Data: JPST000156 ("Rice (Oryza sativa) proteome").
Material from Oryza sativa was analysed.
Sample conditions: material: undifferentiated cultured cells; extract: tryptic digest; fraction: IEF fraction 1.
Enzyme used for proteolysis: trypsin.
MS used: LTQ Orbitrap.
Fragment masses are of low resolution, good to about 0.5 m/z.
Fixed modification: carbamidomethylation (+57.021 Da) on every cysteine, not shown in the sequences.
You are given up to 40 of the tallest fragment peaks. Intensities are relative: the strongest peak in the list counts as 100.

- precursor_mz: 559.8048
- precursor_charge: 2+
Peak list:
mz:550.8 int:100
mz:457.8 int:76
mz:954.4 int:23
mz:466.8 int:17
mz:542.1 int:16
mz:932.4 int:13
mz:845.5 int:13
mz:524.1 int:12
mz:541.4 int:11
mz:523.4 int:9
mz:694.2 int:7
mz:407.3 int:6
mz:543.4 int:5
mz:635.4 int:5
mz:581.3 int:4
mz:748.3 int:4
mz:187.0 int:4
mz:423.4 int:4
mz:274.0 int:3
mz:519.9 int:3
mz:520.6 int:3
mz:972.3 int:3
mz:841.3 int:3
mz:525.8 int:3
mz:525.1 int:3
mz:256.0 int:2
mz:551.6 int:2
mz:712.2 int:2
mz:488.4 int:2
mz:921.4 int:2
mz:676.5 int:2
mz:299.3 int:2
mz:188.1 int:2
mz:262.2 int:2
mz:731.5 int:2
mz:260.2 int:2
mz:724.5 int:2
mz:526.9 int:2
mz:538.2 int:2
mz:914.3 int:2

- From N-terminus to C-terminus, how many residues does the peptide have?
  10 residues.

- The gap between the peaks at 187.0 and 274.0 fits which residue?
  A residue mass of 87.0, that of serine (S), matches the observed gap of 87.0.

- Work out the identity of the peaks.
  260.2 (y2 +LK); 407.3 (y3 +F); 635.4 (y5 +DI); 748.3 (y6 +L); 845.5 (y7 +P); 423.4 (y7^2); 932.4 (y8 +S); 466.8 (y8^2); 524.1 (y9^2 +D); 187.0 (b2 +AD); 274.0 (b3 +S); 712.2 (b7); 972.3 (b9 +FL); 457.8 (y8-H2O^2); 256.0 (b3-H2O); 581.3 (b6-H2O); 694.2 (b7-H2O); 841.3 (b8-H2O); 954.4 (b9-H2O); 550.8 (p-H2O^2)

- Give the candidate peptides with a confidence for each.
  ADSPLDIFLK
Probability correct: 0.99

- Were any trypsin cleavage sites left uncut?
  No, none.

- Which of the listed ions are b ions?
  b2, b3, b7 and b9.

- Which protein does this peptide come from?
  OSJNBa0083D01.12 protein (OSJNBa0083D01.12, Q7XKH1), residues 156 to 165 (other genes whose proteins hold it: 1).